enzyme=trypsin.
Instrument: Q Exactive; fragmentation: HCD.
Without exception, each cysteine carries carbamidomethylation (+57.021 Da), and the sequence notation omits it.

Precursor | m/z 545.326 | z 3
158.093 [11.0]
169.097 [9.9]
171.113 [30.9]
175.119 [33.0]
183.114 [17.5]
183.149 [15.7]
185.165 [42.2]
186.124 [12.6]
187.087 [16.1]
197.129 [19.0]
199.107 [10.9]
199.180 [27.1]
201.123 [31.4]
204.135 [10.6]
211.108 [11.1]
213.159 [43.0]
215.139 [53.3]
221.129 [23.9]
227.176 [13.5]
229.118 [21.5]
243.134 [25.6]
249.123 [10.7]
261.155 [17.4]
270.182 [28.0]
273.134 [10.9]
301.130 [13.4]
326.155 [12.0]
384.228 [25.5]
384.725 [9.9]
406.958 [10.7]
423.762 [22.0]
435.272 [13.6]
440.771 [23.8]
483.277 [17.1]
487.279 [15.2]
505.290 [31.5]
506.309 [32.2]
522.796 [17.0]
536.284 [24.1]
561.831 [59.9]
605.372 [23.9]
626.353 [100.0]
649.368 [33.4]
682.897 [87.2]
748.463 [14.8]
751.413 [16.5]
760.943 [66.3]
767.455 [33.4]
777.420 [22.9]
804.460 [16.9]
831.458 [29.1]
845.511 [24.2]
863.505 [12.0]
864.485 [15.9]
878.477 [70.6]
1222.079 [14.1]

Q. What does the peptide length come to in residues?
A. It has 14 residues.

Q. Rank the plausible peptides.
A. LGVIEIEIPPLRER
Estimated probability: 99%
Could also be: none found

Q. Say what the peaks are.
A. y1-NH3 (158.09); b2 (171.11); y1 (175.12); b3 (270.18); y6^2 (384.23); y7^2 (440.77); y8^2 (505.29); y9^2 (561.83); y10^2 (626.35); y11^2 (682.90); y13^2 (760.94); y6 (767.46); y7-NH3 (863.51)

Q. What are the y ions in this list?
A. y1, y6, y7, y8, y9, y10, y11 and y13.

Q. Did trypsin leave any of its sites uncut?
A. Missed cleavages: 1; C-terminal to R12.

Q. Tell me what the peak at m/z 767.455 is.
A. m/z 767.455 is assigned as y6, that is, the last 6 residues (PPLRER), charge 1+.